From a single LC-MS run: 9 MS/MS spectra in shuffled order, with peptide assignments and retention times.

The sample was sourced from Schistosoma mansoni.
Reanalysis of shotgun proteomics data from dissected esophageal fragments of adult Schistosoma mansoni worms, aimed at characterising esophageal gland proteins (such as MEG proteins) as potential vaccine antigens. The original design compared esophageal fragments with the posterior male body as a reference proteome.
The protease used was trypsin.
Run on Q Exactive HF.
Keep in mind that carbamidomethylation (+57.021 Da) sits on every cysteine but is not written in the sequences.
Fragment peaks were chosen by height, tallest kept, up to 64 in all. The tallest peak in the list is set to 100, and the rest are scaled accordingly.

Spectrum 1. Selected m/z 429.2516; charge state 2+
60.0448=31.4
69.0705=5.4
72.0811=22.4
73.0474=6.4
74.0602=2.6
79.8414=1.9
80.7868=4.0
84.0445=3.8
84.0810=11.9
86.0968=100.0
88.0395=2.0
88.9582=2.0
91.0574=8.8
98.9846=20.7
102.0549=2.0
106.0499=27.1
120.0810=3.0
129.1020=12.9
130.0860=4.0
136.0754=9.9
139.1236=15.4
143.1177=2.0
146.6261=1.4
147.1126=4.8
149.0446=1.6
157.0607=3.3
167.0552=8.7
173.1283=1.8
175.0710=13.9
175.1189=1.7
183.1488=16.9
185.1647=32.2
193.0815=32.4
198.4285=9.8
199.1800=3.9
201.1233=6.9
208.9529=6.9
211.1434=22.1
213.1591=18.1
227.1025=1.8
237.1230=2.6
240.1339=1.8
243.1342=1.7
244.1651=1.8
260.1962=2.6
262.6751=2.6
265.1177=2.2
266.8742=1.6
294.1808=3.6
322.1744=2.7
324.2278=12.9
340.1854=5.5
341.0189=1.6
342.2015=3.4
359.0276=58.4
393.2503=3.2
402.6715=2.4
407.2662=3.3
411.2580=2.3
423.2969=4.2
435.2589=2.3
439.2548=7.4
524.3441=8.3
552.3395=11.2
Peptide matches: {"VIEPIISS": "secure, 99%"}
Identified fragments: y1 = 106.0499; y2 = 193.0815; b2 = 213.1591; b3 = 342.2015; b4 = 439.2548; b5 = 552.3395; y1-18 = 88.0395; y2-18 = 175.0710; a2 = 185.1647; a4 = 411.2580; a5 = 524.3441; internal IS-28 = 173.1283; internal PI-28 = 183.1488; internal IS = 201.1233; internal PI = 211.1434; internal EP = 227.1025; internal IE = 243.1342; internal IEP-18 = 322.1744; internal PII = 324.2278; internal IEP = 340.1854; imm S = 60.0448; imm V = 72.0811; imm E-18 = 84.0445; imm L/I = 86.0968; imm E = 102.0549
Elution time: 53.6 minutes

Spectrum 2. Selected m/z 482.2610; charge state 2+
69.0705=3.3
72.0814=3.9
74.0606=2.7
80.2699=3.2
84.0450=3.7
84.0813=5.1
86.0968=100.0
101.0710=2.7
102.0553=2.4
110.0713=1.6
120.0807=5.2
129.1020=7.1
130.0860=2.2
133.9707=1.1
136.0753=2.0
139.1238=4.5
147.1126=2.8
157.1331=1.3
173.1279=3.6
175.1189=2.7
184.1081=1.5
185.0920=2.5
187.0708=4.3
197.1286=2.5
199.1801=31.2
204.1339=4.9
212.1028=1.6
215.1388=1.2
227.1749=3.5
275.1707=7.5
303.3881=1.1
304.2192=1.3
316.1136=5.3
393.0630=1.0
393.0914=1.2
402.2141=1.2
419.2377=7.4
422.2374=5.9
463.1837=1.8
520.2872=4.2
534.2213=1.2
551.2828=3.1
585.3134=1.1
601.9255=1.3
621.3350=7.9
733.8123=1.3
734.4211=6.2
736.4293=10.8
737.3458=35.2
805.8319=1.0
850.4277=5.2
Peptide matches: {"IIGEEFAGK": "secure, 99%"}
Identified fragments: y1 = 147.1126; y2 = 204.1339; y3 = 275.1707; y4 = 422.2374; y5 = 551.2828; y7 = 737.3458; y8 = 850.4277; b2 = 227.1749; y1-18 = 129.1020; y1-17 = 130.0860; a2 = 199.1801; internal GE = 187.0708; internal GEE = 316.1136; internal GEEF = 463.1837; imm E-18 = 84.0450; imm K-17 = 84.0813; imm L/I = 86.0968; imm E = 102.0553; imm F = 120.0807
Elution time: 39.8 minutes

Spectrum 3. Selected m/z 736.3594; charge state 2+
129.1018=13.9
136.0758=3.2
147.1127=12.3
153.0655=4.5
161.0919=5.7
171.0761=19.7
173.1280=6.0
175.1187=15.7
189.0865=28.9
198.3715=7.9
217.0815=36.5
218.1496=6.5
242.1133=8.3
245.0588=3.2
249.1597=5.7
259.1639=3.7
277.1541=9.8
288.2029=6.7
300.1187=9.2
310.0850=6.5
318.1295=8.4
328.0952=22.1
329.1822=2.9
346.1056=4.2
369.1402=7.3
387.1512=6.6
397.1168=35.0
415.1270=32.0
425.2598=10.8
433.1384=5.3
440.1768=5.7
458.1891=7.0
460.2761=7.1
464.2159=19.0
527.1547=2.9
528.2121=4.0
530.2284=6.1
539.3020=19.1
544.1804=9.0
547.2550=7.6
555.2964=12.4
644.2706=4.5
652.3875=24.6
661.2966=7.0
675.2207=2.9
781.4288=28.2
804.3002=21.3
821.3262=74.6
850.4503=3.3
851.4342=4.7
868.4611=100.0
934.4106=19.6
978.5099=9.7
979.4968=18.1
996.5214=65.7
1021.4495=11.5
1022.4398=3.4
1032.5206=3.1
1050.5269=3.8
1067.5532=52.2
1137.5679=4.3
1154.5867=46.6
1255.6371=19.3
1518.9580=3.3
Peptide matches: {"SETSAQSELNHLR": "secure, 99%"}
Identified fragments: y1 = 175.1187; y2 = 288.2029; y3 = 425.2598; y4 = 539.3020; y5 = 652.3875; y6 = 781.4288; y7 = 868.4611; y8 = 996.5214; y9 = 1067.5532; y10 = 1154.5867; y11 = 1255.6371; b2 = 217.0815; b3 = 318.1295; y7-18 = 850.4503; y7-17 = 851.4342; y8-18 = 978.5099; y8-17 = 979.4968; y9-17 = 1050.5269; y10-17 = 1137.5679; b3-18 = 300.1187; b4-18 = 387.1512; b5-18 = 458.1891; a2 = 189.0865
Elution time: 32.2 minutes

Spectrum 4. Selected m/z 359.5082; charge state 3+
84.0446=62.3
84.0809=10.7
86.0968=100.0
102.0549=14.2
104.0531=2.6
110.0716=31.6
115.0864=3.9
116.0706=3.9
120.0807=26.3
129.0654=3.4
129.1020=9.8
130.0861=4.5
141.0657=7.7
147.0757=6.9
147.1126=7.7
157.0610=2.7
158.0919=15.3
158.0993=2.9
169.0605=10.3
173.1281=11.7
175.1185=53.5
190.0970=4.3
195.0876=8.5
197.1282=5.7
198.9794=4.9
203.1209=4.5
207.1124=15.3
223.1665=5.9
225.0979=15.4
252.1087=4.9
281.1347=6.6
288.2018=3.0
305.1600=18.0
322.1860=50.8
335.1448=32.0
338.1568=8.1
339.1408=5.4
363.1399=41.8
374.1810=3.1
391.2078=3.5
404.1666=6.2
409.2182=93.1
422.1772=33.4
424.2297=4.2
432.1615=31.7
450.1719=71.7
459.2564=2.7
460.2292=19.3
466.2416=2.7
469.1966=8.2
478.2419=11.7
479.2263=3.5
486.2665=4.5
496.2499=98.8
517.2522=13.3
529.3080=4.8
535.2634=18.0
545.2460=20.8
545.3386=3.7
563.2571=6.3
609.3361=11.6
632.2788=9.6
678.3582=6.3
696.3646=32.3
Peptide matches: {"EGGHSLSSFR": "secure, 99%"}
Identified fragments: y1 = 175.1185; y2 = 322.1860; y3 = 409.2182; y4 = 496.2499; y5 = 609.3361; y6 = 696.3646; y1-17 = 158.0919; y2-17 = 305.1600; y3-18 = 391.2078; y4-18 = 478.2419; y4-17 = 479.2263; y6-18 = 678.3582; b2-18 = 169.0605; b4-18 = 363.1399; b5-18 = 450.1719; b6-18 = 563.2571; a1 = 102.0549; internal GH = 195.0876; internal HS = 225.0979; internal GGH = 252.1087; internal GGHS = 339.1408; imm E-18 = 84.0446; imm L/I = 86.0968; imm H = 110.0716; imm F = 120.0807
Elution time: 27.2 minutes

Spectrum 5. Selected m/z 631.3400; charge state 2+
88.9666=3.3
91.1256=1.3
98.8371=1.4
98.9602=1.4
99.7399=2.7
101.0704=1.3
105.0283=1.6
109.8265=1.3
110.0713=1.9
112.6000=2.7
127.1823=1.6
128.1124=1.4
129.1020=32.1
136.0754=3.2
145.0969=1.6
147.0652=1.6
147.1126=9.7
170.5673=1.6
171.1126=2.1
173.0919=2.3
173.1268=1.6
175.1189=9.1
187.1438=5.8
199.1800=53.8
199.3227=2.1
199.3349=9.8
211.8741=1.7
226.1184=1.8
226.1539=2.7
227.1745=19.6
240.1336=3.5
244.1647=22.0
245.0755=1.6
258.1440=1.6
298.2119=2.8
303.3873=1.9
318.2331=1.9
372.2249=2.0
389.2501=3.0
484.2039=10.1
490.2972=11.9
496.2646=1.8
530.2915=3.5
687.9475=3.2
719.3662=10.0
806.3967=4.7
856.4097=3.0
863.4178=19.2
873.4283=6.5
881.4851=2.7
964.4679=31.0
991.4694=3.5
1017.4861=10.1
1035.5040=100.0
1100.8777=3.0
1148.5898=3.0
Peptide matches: {"IIATGSNDTTIR": "secure, 99%"}
Identified fragments: y1 = 175.1189; y3 = 389.2501; y4 = 490.2972; y6 = 719.3662; y7 = 806.3967; y8 = 863.4178; y9 = 964.4679; y10 = 1035.5040; y11 = 1148.5898; b2 = 227.1745; b3 = 298.2119; b9 = 873.4283; y3-17 = 372.2249; y10-18 = 1017.4861; b9-17 = 856.4097; a2 = 199.1800; internal AT-28 = 145.0969; internal AT = 173.0919
Elution time: 31.8 minutes

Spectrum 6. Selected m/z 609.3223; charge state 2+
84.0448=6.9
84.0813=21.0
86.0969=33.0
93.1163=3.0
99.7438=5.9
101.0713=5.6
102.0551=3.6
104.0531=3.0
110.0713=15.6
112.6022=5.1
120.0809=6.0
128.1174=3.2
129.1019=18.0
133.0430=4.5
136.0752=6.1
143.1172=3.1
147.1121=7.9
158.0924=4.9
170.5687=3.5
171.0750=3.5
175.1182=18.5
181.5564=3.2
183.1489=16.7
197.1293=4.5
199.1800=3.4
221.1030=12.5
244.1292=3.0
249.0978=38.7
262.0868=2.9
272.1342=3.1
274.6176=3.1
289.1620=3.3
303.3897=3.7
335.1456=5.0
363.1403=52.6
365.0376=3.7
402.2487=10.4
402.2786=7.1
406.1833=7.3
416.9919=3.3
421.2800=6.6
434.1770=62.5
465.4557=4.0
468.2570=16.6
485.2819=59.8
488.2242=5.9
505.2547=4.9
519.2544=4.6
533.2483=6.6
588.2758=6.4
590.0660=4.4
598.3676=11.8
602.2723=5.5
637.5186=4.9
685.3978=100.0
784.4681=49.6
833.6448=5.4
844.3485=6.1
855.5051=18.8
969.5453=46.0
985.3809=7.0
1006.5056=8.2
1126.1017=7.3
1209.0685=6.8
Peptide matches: {"[Gln->pyro-Glu]-QHNAVSIPVNR": "secure, 99%"}
Identified fragments: y1 = 175.1182; y2 = 289.1620; y4 = 485.2819; y5 = 598.3676; y6 = 685.3978; y7 = 784.4681; y8 = 855.5051; y9 = 969.5453; b2 = 249.0978; b3 = 363.1403; b4 = 434.1770; b5 = 533.2483; y1-17 = 158.0924; y2-17 = 272.1342; y4-17 = 468.2570; b6-18 = 602.2723; a1 = 84.0448; a2 = 221.1030; a3 = 335.1456; a4 = 406.1833; a5 = 505.2547; internal PV = 197.1293; imm L/I = 86.0969; imm Q = 101.0713; imm H = 110.0713
Elution time: 36.5 minutes

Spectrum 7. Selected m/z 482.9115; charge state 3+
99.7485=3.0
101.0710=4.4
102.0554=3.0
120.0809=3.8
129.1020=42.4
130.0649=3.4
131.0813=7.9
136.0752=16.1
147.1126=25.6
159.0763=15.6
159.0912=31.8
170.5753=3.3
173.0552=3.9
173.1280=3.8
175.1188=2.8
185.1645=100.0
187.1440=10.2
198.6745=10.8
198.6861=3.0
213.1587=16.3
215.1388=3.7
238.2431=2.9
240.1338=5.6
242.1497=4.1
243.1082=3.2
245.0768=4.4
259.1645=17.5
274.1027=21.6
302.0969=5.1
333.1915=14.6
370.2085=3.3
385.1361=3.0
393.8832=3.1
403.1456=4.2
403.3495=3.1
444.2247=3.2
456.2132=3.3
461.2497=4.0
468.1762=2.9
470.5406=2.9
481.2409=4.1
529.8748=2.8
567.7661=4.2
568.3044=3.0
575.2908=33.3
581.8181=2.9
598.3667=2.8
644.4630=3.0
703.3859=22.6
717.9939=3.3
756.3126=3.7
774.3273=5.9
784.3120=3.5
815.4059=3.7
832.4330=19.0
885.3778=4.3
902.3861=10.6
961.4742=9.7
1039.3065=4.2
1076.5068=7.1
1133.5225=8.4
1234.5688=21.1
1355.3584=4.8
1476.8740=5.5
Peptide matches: {"VITGDEEKNQWK": "secure, 99%"}
Identified fragments: y1 = 147.1126; y2 = 333.1915; y3 = 461.2497; y4 = 575.2908; y5 = 703.3859; y6 = 832.4330; y7 = 961.4742; y7^2 = 481.2409; y8 = 1076.5068; y9 = 1133.5225; y10 = 1234.5688; b2 = 213.1587; y1-18 = 129.1020; y3-17 = 444.2247; y6-17 = 815.4059; a2 = 185.1645; internal TG-28 = 131.0813; internal TG = 159.0763; internal GD = 173.0552; internal IT-28 = 187.1440; internal IT = 215.1388; internal NQ = 243.1082; internal DE = 245.0768; internal TGD = 274.1027; internal GDE = 302.0969; internal TGDE = 403.1456; imm Q = 101.0710; imm E = 102.0554; imm W = 159.0912
Elution time: 28.3 minutes

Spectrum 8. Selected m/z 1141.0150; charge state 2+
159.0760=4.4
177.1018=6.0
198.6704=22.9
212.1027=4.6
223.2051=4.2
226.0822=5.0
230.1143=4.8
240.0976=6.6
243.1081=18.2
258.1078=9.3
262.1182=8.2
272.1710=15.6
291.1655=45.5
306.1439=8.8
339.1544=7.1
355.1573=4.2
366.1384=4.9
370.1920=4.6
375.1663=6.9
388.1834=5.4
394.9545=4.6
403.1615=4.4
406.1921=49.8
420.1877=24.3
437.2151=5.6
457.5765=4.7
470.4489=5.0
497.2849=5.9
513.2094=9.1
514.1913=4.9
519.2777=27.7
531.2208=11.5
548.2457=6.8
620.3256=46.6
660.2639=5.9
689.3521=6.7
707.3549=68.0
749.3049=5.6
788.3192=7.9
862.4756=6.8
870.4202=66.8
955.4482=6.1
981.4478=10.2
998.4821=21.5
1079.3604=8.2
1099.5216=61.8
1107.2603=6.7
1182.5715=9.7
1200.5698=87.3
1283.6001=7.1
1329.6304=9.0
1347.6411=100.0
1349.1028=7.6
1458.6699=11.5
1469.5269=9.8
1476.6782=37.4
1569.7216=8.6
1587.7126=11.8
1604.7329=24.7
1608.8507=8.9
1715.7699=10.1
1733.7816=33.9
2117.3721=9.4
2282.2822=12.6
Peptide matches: {"TGFNQEQEFTTQYSTLDGSK": "secure, 99%"}
Identified fragments: y3 = 291.1655; y4 = 406.1921; y5 = 519.2777; y6 = 620.3256; y7 = 707.3549; y8 = 870.4202; y9 = 998.4821; y10 = 1099.5216; y11 = 1200.5698; y12 = 1347.6411; y13 = 1476.6782; y14 = 1604.7329; y15 = 1733.7816; b2 = 159.0760; b3 = 306.1439; b4 = 420.1877; b5 = 548.2457; y4-18 = 388.1834; y7-18 = 689.3521; y9-17 = 981.4478; y11-18 = 1182.5715; y12-18 = 1329.6304; y13-18 = 1458.6699; y14-17 = 1587.7126; y15-18 = 1715.7699; b4-17 = 403.1615; b5-17 = 531.2208; b6-17 = 660.2639; b7-17 = 788.3192; internal TQ-18 = 212.1027; internal TQ = 230.1143; internal QE-18 = 240.0976; internal NQ = 243.1081; internal QE = 258.1078; internal FN = 262.1182
Elution time: 54.2 minutes

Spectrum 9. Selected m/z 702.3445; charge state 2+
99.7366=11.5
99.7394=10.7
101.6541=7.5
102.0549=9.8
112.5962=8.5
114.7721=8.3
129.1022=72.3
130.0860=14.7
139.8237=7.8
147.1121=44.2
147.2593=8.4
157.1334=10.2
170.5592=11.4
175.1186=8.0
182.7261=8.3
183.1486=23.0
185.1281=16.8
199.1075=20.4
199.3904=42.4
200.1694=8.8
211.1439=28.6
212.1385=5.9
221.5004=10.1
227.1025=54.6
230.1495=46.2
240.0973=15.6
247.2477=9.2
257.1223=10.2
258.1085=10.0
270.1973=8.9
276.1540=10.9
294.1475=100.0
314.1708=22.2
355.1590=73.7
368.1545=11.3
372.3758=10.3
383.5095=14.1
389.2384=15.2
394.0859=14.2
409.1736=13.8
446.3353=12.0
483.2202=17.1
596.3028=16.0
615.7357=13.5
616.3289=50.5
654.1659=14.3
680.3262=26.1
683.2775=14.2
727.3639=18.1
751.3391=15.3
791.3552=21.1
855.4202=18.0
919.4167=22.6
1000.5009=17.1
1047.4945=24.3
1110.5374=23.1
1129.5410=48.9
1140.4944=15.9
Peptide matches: {"LPEQQQGTLDM[Oxidation]K": "secure, 99%"}
Identified fragments: y1 = 147.1121; y2 = 294.1475; y3 = 409.1736; y6 = 680.3262; b2 = 211.1439; b5 = 596.3028; b10 = 1110.5374; y1-18 = 129.1022; y1-17 = 130.0860; y2-64 = 230.1495; y6-64 = 616.3289; y7-17 = 791.3552; y8-17 = 919.4167; y9-64 = 1000.5009; y10-64 = 1129.5410; a2 = 183.1486; internal PEQ = 355.1590; internal PEQQ = 483.2202; imm E = 102.0549
Elution time: 28.5 minutes